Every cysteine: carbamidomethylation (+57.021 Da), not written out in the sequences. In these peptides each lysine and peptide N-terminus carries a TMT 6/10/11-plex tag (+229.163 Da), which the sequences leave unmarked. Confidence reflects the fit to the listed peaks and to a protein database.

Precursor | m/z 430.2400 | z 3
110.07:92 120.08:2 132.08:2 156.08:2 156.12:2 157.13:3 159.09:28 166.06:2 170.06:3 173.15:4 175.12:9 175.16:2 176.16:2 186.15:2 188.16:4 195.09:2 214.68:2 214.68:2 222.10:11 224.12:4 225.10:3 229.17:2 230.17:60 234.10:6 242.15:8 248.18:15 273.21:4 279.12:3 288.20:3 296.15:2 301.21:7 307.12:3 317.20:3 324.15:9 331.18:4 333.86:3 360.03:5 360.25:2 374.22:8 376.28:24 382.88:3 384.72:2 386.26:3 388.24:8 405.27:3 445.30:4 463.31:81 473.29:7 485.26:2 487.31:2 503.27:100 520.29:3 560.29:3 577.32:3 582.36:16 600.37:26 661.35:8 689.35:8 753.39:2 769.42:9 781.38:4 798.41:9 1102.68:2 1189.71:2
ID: ASDWHSK
Certainty: 0.99
Modifications: only the fixed ones | Chemical formula: C52[13C]8H91N13[15N]2O16 | Share of listed intensity explained: 75% | Protein's organism: Homo sapiens | Neutral mass: 1287.698 Da
Ion assignments: [(110.07, "H immonium"), (159.09, "W immonium"), (225.10, "internal HS"), (230.17, "tag ion"), (273.21, "a1"), (296.15, "internal WH-CO"), (301.21, "b1"), (324.15, "internal WH"), (360.25, "a2"), (376.28, "y1"), (384.72, "y4-H2O²⁺"), (388.24, "b2"), (445.30, "y2-H2O"), (463.31, "y2"), (485.26, "b3-H2O"), (503.27, "b3"), (582.36, "y3-H2O"), (600.37, "y3"), (661.35, "a4"), (689.35, "b4"), (769.42, "y4-NH3")]

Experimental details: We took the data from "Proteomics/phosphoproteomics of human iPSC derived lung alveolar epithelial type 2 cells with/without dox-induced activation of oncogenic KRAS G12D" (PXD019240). Origin (species): Homo sapiens. Recorded for this sample: strain: iPSC line with NKX2-1 GFP and SFTPC tdTomato reporters; material: iPSC-derived alveolar epithelial type 2 cells; genotype: doxycycline-inducible KRAS G12D in AAVS1; extract: whole proteome; tmt mix: doxycycline vs vehicle. The protease here was trypsin. Acquisition instrument: Q Exactive HF-X. The peak lists were processed by MaxQuant, which moves fragments of known charge to their 1+ m/z.